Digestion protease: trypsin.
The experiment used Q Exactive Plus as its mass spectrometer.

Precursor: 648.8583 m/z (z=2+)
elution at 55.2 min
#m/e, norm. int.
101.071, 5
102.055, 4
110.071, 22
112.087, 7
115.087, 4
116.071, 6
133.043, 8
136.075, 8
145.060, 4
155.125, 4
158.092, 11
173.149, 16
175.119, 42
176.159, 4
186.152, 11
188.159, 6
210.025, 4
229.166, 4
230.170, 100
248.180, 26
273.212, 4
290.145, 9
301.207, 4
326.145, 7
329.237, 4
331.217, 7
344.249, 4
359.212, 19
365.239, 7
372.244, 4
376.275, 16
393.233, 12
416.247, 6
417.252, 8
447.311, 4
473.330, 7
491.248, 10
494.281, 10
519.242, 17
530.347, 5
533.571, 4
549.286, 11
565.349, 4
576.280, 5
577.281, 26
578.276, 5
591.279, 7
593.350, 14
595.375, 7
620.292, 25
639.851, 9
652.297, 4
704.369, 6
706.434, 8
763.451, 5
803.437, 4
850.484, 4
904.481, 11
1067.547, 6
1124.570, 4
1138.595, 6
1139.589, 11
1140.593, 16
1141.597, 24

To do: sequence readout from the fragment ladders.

The precursor is at m/z 648.8583, its charge is 2+, and its neutral mass is 1295.702 Da.

In the y series, reading runs from the C-terminus and begins at water plus a proton (19.018):
y1 175.119: +156.101 = R
y? 591.279: +416.160 = an unassigned stretch
y? 704.369: +113.090 = L/I
y? 803.437: +99.068 = V
y? 904.481: +101.044 = T
Step from the last y ion to MH+: 392.23 = Y with the terminal +229.16

Starting from a proton (1.007), the b series reads from the N-terminus:
b1 393.233: +392.226 = Y with the terminal +229.16
b2 494.281: +101.048 = T
b3 593.350: +99.069 = V
b4 706.434: +113.084 = L/I
b5 763.451: +57.017 = G
b6 850.484: +87.033 = S

The complement of y 175.119 lies 272.11 from b 850.484: an unassigned stretch

Partial sequence: [TMT6plex]-YTVLGS[272.11 Da]R. Read L as L or I.

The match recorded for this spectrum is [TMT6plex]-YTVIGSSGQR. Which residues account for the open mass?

SGQ weighs 272.112, for the gap of 272.11.
Calculated mass 1295.704 Da; observed 1295.702 Da.

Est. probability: 99%
Fragment annotation:
| m/z | ion |
|---|---|
| 175.119 | y1 |
| 591.279 | y6 |
| 704.369 | y7 |
| 803.437 | y8 |
| 904.481 | y9 |
| 393.233 | b1 |
| 494.281 | b2 |
| 593.350 | b3 |
| 706.434 | b4 |
| 763.451 | b5 |
| 850.484 | b6 |
| 158.092 | y1-NH3 |
| 365.239 | a1 |
| 565.349 | a3 |
| 639.851 | parent-H2O++ |
| 101.071 | Q immonium |
| 112.087 | R-NH3 immonium |
| 136.075 | Y immonium |
| 230.170 | tag ion |